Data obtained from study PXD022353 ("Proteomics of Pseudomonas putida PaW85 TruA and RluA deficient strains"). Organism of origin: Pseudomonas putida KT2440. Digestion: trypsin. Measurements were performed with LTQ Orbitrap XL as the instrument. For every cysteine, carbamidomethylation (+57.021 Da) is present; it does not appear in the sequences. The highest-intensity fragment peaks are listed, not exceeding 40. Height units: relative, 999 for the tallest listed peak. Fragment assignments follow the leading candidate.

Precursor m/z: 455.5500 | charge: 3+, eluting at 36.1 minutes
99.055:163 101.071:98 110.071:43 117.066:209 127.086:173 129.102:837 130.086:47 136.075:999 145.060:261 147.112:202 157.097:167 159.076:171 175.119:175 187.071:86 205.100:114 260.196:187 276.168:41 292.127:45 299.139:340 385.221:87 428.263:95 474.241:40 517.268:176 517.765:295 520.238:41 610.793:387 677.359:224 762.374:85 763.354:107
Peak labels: 175.119 -> y(1) +R, 276.168 -> y(2) +T, 520.238 -> y(4) +DQ[+0.9840], 763.354 -> y(6) +DK, 474.241 -> y(8)^2 +AL, 517.765 -> y(9)^2 +S, 610.793 -> y(11)^2 +GE, 145.060 -> b(2) +GS, 117.066 -> a(2)
Likeliest peptide: GSGESALDKDQ[+0.9840]TR [highly likely, 95%]
Mods: deamidation on Q11 | Monoisotopic mass: 1363.6216 Da | Bonds covered: 7 of 12 | Source protein: Outer-membrane porin E (oprE, Q88R99) | Protein positions: 422-434